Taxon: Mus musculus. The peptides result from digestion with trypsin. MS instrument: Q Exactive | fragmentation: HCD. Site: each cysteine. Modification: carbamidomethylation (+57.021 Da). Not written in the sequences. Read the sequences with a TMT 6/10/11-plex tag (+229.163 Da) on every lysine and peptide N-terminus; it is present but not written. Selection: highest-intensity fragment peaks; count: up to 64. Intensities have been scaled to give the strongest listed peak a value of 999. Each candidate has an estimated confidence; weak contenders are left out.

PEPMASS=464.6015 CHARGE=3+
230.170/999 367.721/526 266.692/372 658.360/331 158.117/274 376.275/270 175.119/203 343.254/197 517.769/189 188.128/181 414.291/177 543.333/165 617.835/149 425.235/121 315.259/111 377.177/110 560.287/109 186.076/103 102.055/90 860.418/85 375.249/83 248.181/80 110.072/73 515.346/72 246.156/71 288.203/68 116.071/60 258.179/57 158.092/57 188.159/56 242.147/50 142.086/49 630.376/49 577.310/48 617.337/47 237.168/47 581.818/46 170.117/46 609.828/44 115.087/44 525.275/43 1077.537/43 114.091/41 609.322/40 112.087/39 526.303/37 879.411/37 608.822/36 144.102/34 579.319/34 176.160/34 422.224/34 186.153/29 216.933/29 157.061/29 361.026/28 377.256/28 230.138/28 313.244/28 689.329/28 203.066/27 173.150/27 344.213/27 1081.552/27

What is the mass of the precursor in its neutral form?
1390.783 Da, obtained as 3 × (m/z − 1.00728).

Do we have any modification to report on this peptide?
The answer is no.

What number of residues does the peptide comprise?
A total of 8 residues.

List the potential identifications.
1) IAEDSDRK, secure, 99%

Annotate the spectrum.
- y_1, 376.275
- y_2++, 266.692
- y_4++, 367.721
- y_5++, 425.235
- y_7++, 525.275
- b_1, 343.254
- b_2, 414.291
- b_3, 543.333
- b_4, 658.360
- b_6, 860.418
- y_2-NH3++, 258.179
- y_3-NH3, 630.376
- a_1, 315.259
- imm. E, 102.055
- imm. R-NH3, 112.087
- cleaved tag, 230.170

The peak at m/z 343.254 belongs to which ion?
Assignment for m/z 343.254: b_1, i.e. the first residue (I), charge 1+.

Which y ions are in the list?
y1, y2, y4, y5 and y7.

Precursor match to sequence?
Error in ppm: +0.3 (calculated m/z 464.6013).

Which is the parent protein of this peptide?
Tropomyosin beta chain (Tpm2, P58774), residues 154 to 161.